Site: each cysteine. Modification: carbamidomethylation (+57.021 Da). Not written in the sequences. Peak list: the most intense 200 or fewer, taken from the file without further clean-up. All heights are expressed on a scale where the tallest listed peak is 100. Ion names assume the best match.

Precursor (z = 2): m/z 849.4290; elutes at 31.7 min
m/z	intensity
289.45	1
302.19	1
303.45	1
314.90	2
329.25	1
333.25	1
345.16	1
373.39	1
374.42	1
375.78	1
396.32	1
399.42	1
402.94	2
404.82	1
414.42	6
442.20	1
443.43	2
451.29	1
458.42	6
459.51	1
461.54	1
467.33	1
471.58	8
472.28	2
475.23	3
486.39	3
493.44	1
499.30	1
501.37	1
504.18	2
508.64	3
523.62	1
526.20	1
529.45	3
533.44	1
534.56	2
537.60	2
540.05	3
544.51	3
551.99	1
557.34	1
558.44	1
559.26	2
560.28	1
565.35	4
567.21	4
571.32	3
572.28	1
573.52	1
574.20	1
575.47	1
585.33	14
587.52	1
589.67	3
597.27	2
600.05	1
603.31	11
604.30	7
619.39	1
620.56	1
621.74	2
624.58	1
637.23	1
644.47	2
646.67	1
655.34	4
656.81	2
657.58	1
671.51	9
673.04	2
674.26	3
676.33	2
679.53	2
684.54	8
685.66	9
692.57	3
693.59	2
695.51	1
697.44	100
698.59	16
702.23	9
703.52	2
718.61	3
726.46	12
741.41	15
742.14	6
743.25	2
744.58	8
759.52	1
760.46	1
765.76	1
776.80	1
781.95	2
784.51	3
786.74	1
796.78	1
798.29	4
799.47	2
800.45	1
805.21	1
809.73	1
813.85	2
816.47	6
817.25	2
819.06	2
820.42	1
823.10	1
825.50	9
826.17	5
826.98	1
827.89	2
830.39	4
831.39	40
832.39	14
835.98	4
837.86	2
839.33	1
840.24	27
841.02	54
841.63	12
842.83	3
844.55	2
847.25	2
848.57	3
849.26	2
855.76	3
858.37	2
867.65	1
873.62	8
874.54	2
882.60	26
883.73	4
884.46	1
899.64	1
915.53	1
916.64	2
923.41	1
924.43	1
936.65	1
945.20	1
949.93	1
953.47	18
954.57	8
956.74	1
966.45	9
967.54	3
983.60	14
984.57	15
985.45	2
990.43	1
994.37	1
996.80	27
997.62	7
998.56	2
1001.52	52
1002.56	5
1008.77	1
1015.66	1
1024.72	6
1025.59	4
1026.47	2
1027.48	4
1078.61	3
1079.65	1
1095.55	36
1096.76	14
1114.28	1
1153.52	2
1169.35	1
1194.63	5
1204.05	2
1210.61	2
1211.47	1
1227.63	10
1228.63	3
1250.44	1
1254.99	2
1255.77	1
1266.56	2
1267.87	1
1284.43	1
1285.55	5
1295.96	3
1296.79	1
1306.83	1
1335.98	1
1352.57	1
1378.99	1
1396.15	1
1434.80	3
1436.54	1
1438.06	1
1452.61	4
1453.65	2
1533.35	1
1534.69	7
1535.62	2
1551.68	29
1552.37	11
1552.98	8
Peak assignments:
414.42	y4
697.44	y7
825.50	y8
882.60	y9
1095.55	y11
1194.63	y12
741.41	y14++
603.31	b5
702.23	b6
816.47	b7
1001.52	b9
1227.63	b11
1551.68	b15
1078.61	y11-NH3
486.39	b4-H2O
585.33	b5-H2O
983.60	b9-H2O
984.57	b9-NH3
1210.61	b11-NH3
1266.56	b12-H2O
1434.80	b14-H2O
1534.69	b15-NH3
840.24	precursor-H2O++
698.59	y7 isotope
883.73	y9 isotope
985.45	b9-NH3 isotope
1002.56	b9 isotope
1079.65	y11-NH3 isotope
1211.47	b11-NH3 isotope
1228.63	b11 isotope
1535.62	b15-NH3 isotope
Best match: SEWTVVNGQPEGPAVK (almost certain, 99%)
Modifications: none | Elemental formula: C75H116N20O25 | Monoisotopic mass: 1696.8420 Da | Mass error: +0.8 ppm | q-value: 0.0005 | Order not fixed by the main ion series: S1-E2, W3-T4, P10-E11, P13-V15

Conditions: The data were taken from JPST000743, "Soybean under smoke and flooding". Gel-free/label-free proteomics of soybean root including hypocotyl; protein extraction, tryptic digestion, nanoLC-MS/MS on an LTQ Orbitrap. The sample: organism: Glycine max. Cleaved with trypsin. Mass spectrometer used: LTQ Orbitrap. Fragment m/z values are accurate only to about 0.5.